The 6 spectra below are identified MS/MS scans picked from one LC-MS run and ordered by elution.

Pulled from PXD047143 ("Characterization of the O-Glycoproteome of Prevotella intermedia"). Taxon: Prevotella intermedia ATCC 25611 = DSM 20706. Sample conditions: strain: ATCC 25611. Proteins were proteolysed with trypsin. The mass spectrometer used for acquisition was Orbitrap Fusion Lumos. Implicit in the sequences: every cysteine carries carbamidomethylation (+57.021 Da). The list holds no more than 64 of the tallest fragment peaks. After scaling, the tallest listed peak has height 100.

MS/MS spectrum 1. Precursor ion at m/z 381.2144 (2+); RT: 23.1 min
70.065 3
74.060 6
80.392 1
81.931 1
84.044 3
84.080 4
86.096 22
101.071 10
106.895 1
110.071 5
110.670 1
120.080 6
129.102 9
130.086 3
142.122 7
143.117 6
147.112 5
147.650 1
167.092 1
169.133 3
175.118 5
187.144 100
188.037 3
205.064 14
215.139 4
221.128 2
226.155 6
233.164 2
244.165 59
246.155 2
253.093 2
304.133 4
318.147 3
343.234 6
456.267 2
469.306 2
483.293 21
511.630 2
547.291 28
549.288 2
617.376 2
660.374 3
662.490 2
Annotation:
| m/z | ion |
|---|---|
| 147.112 | y1 +K |
| 244.165 | y2 +P |
| 343.234 | y3 +V |
| 547.291 | y5 +GM(+15.99) |
| 660.374 | y6 +I |
| 215.139 | b2 +TI |
| 129.102 | y1-H2O |
| 130.086 | y1-NH3 |
| 226.155 | y2-H2O |
| 483.293 | y5-CH4SO |
| 74.060 | a1 |
| 187.144 | a2 |
| 205.064 | internal GM(+15.99) |
| 304.133 | internal GM(+15.99)V |
| 318.147 | internal IGM(+15.99) |
| 70.065 | imm(P) |
| 84.080 | imm(K-NH3) |
| 86.096 | imm(L/I) |
Best candidate: TIGM(+15.99)VPK
How sure: 99%
Other contenders: none
Modified residues: oxidation on M4; Molecular formula: C33H60N8O10S; Theoretical neutral mass: 760.4153 Da; Precursor mass error: -1.4 ppm; Cleavages seen: 5 of 6; Precursor neutral mass: 760.414 Da; Residues whose order the peaks leave open: G3-M4

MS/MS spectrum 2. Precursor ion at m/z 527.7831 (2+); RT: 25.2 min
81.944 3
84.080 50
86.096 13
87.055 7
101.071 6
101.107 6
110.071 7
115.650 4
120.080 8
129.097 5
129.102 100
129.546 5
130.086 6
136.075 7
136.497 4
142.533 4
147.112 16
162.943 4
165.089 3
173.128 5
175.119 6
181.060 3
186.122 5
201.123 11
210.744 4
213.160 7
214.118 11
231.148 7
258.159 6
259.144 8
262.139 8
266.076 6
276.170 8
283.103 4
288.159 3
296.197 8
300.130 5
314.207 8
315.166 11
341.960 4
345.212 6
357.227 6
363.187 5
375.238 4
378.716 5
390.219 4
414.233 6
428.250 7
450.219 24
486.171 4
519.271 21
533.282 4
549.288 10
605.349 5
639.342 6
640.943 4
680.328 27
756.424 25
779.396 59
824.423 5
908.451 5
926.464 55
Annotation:
| m/z | ion |
|---|---|
| 147.112 | y1 +K |
| 262.139 | y2 +D |
| 363.187 | y3 +T |
| 450.219 | y4 +S |
| 549.288 | y5 +V |
| 680.328 | y6 +M |
| 779.396 | y7 +V |
| 926.464 | y8 +F |
| 276.170 | b2 +KF |
| 375.238 | b3 +V |
| 605.349 | b5 +MV |
| 908.451 | b8 +STD |
| 129.102 | y1-H2O |
| 130.086 | y1-NH3 |
| 258.159 | b2-H2O |
| 259.144 | b2-NH3 |
| 357.227 | b3-H2O |
| 101.107 | a1 |
| 519.271 | parent-NH3^2+ |
| 84.080 | imm(K-NH3) |
| 120.080 | imm(F) |
Best candidate: KFVMVSTDK
How sure: 99%
Other contenders: none
Modified residues: none; Molecular formula: C47H79N11O14S; Theoretical neutral mass: 1053.5529 Da; Precursor mass error: -1.2 ppm; Cleavages seen: 8 of 8; Precursor neutral mass: 1053.552 Da; Residues whose order the peaks leave open: none

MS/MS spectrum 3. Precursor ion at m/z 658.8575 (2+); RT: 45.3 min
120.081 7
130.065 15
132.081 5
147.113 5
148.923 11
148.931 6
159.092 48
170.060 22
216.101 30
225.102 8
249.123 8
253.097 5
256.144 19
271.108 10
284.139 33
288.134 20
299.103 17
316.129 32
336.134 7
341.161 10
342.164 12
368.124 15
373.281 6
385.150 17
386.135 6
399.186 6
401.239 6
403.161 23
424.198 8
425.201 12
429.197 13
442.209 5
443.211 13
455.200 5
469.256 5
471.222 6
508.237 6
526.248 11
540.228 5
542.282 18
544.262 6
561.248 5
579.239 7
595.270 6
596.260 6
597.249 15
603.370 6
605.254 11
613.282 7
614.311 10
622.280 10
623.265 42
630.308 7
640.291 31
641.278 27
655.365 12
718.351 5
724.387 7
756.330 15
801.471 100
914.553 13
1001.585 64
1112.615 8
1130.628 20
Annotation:
| m/z | ion |
|---|---|
| 147.113 | y1 +K |
| 373.281 | y3 +LL |
| 603.370 | y5 +TE |
| 801.471 | y7 +PT |
| 401.239 | y7^2+ |
| 914.553 | y8 +L |
| 1001.585 | y9 +S |
| 1130.628 | y10 +E |
| 316.129 | b2 +WE |
| 403.161 | b3 +S |
| 1112.615 | y10-H2O |
| 385.150 | b3-H2O |
| 288.134 | a2 |
| 429.197 | internal PTTE |
| 542.282 | internal PTTEL |
| 655.365 | internal PTTELL |
| 159.092 | imm(W) |
Best candidate: WESLPTTELLK
How sure: 99%
Other contenders: none
Modified residues: none; Molecular formula: C61H97N13O19; Theoretical neutral mass: 1315.7024 Da; Precursor mass error: -1.5 ppm; Cleavages seen: 7 of 10; Precursor neutral mass: 1315.700 Da; Residues whose order the peaks leave open: P5-T6, T7-E8

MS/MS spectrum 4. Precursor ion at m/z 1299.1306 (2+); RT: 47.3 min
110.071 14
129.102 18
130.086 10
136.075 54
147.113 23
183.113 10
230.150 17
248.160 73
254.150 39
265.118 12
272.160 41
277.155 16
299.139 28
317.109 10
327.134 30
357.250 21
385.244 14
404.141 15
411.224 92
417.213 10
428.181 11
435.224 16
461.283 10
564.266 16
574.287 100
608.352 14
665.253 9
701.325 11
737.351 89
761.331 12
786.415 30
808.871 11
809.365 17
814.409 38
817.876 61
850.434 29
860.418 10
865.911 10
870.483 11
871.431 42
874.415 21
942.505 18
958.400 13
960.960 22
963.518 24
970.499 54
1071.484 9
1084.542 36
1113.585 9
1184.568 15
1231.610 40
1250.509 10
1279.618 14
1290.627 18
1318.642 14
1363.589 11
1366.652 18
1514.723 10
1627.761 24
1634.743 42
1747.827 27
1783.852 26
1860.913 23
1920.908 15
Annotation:
| m/z | ion |
|---|---|
| 147.113 | y1 +K |
| 248.160 | y2 +T |
| 411.224 | y3 +Y |
| 574.287 | y4 +Y |
| 737.351 | y5 +Y |
| 850.434 | y6 +L |
| 963.518 | y7 +L |
| 1279.618 | y10 +SND |
| 1366.652 | y11 +S |
| 1627.761 | y13 +NF |
| 1783.852 | y15 +GV |
| 1920.908 | y16 +H |
| 960.960 | y16^2+ |
| 272.160 | b3 +ISA |
| 385.244 | b4 +L |
| 814.409 | b7 +YEH |
| 871.431 | b8 +G |
| 970.499 | b9 +V |
| 1084.542 | b10 +N |
| 1231.610 | b11 +F |
| 1318.642 | b12 +S |
| 1634.743 | b15 +SND |
| 817.876 | b15^2+ |
| 1747.827 | b16 +L |
| 874.415 | b16^2+ |
| 1860.913 | b17 +L |
| 129.102 | y1-H2O |
| 130.086 | y1-NH3 |
| 230.150 | y2-H2O |
| 183.113 | b2-H2O |
| 254.150 | b3-H2O |
| 808.871 | b15-H2O^2+ |
| 809.365 | b15-NH3^2+ |
| 865.911 | b16-NH3^2+ |
| 357.250 | a4 |
| 786.415 | a7 |
| 942.505 | a9 |
| 1290.627 | parent-NH3^2+ |
| 265.118 | internal YT |
| 277.155 | internal LY |
| 299.139 | internal YY-CO |
| 317.109 | internal SND |
| 327.134 | internal YY |
| 404.141 | internal SSND |
| 428.181 | internal YYT |
| 435.224 | internal SALY |
| 110.071 | imm(H) |
| 136.075 | imm(Y) |
Best candidate: ISALYEHGVNFSSNDLLYYYTK
How sure: 99%
Other contenders: none
Modified residues: none; Molecular formula: C121H173N27O37; Theoretical neutral mass: 2596.2486 Da; Precursor mass error: -0.7 ppm; Cleavages seen: 16 of 21; Precursor neutral mass: 2596.247 Da; Residues whose order the peaks leave open: I1-A3, Y5-E6, S13-D15

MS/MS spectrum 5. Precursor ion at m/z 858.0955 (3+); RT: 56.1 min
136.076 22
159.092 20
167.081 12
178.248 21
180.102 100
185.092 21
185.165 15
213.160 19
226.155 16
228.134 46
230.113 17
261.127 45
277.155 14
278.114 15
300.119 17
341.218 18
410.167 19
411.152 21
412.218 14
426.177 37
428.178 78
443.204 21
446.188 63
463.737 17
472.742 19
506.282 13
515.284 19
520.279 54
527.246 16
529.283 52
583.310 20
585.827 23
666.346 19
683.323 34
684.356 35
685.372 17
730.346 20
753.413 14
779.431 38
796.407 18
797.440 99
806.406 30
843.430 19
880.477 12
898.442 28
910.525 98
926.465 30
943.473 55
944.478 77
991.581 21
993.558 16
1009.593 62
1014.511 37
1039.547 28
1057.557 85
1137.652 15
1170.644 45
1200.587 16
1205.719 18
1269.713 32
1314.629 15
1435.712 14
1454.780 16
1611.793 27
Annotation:
| m/z | ion |
|---|---|
| 683.323 | y6 |
| 796.407 | y7 +L |
| 943.473 | y8 +F |
| 1014.511 | y9 +A |
| 1200.587 | y10 +W |
| 1314.629 | y11 +N |
| 1611.793 | y14 +PSI |
| 806.406 | y14^2+ |
| 443.204 | b3 +QWQ |
| 426.177 | b3-NH3 |
| 136.076 | imm(Y) |
| 159.092 | imm(W) |
Best candidate: QWQIYIEPSINWAFLGQHEGR
How sure: 90%
Other contenders: none
Modified residues: none; Molecular formula: C120H170N32O32; Theoretical neutral mass: 2571.2659 Da; Precursor mass error: -0.5 ppm; Cleavages seen: 8 of 20; Precursor neutral mass: 2571.265 Da; Residues whose order the peaks leave open: Q1-Q3, I4-E7, P8-I10, G16-R21

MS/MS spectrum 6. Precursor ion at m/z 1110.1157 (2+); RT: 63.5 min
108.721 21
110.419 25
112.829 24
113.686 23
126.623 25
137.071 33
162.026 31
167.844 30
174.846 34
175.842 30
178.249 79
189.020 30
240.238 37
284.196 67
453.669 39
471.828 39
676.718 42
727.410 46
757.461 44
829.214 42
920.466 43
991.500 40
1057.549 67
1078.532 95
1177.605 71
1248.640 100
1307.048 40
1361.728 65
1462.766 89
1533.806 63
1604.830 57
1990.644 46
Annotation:
| m/z | ion |
|---|---|
| 920.466 | y9 |
| 991.500 | y10 +A |
| 1078.532 | y11 +S |
| 1177.605 | y12 +V |
| 1248.640 | y13 +A |
| 1361.728 | y14 +L |
| 1462.766 | y15 +T |
| 1533.806 | y16 +A |
| 1604.830 | y17 +A |
| 284.196 | b3 +LGL |
| 757.461 | b8 |
Best candidate: LGLLFAAATLAVSASAQTVAESK
How sure: 90%
Other contenders: none
Modified residues: none; Molecular formula: C99H167N25O32; Theoretical neutral mass: 2218.2209 Da; Precursor mass error: -1.8 ppm; Cleavages seen: 10 of 22; Precursor neutral mass: 2218.217 Da; Residues whose order the peaks leave open: L1-L3, L4-A6, S15-K23